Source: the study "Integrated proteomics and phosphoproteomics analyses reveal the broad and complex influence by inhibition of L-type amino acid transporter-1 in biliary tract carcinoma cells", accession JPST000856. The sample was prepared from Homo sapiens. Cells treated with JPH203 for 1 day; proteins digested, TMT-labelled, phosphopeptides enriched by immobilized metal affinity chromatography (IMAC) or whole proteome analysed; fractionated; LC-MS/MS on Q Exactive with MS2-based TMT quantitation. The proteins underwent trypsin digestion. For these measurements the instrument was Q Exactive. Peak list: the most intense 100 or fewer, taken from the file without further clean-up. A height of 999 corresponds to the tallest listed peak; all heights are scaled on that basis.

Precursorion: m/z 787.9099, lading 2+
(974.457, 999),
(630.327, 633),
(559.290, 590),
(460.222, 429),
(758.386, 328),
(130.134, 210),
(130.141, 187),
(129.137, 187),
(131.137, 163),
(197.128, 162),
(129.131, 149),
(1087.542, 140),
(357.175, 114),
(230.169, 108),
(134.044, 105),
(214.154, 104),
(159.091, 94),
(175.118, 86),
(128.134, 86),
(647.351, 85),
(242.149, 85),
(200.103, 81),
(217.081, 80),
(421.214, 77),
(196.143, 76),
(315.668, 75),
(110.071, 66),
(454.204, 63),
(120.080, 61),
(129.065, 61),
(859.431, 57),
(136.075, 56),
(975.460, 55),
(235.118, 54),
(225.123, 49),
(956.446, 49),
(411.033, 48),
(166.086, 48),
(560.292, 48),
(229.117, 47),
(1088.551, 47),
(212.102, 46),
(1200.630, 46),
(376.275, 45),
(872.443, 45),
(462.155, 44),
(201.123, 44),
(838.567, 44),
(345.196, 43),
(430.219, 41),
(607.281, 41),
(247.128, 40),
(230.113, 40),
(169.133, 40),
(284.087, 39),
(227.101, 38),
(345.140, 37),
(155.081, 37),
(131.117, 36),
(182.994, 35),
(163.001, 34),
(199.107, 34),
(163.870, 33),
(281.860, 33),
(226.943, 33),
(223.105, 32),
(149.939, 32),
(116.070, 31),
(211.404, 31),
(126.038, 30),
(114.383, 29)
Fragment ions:
mz,ion
128.134,tag reporter
129.131,tag reporter
129.137,tag reporter
130.134,tag reporter
130.141,tag reporter
131.137,tag reporter
134.044,y1
200.103,internal AQ
212.102,internal QT-H2O
214.154,internal LQ-CO
217.081,internal TD
229.117,y2-H2O
230.113,internal QT
230.169,tag ion
242.149,internal LQ
247.128,y2
345.140,internal QTD
345.196,b1
357.175,y3-H2O
460.222,b2
559.290,b3
560.292,b3 isotope
630.327,b4
758.386,b5
859.431,b6
956.446,b7-H2O
974.457,b7
975.460,b7 isotope
1087.542,b8
1088.551,b8 isotope
1200.630,b9
Proposed sequence: [TMT6plex]-DDVAQTDLLQID
Reliability: near certain
Not ruled out: none
Mods: a TMT 6/10/11-plex tag on the N-terminus
Elemental formula: C64[13C]4H112N15[15N]O26
Calculated monoisotopic mass: 1573.8038 Da
Mass error: +0.9 ppm
Bond coverage: 11 of 11
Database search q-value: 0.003
Protein's organism: Homo sapiens